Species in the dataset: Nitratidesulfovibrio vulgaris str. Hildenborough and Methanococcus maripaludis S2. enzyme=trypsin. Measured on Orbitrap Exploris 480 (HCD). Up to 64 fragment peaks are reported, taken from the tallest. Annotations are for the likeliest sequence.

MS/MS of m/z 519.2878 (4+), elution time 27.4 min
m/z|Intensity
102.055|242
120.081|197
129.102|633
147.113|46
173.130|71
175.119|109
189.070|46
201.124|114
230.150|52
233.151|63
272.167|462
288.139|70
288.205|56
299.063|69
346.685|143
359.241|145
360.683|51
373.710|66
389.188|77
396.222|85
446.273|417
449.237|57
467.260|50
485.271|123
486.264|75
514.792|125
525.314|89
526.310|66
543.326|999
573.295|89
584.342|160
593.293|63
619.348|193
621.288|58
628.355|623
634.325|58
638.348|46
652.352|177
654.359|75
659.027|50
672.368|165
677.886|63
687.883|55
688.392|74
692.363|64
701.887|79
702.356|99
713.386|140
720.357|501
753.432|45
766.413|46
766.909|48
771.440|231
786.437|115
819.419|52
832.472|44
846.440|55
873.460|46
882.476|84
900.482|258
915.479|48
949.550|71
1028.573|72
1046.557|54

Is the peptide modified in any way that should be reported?
No, there is none to report.

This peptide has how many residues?
Its length is 19 residues.

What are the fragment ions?
102.055 is Imm-E, 120.081 is Imm-F, 173.130 is a2, 175.119 is y1, 201.124 is b2, 230.150 is internal-TK, 272.167 is y5^2, 288.205 is y2, 359.241 is y3, 360.683 is b6^2, 446.273 is y4, 514.792 is y9^2, 525.314 is y5-H2O, 543.326 is y5, 573.295 is b5, 619.348 is y12-H2O^2, 628.355 is y12^2, 652.352 is b12^2, 654.359 is y6-H2O, 659.027 is y18^3, 672.368 is y6, 677.886 is y13^2, 692.363 is a6, 701.887 is b13^2, 702.356 is b6-H2O, 720.357 is b6, 753.432 is y7-H2O, 766.413 is b14^2, 766.909 is b14^2 13C, 771.440 is y7, 819.419 is b7, 873.460 is y16^2, 882.476 is y8-H2O, 900.482 is y8, 1028.573 is y9, 1046.557 is b10

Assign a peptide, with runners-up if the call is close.
VTKEDFVGGLKEVEPSALR
Probability correct: 99%

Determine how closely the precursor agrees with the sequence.
The calculated m/z is 519.2849, so the error is +5.5 ppm.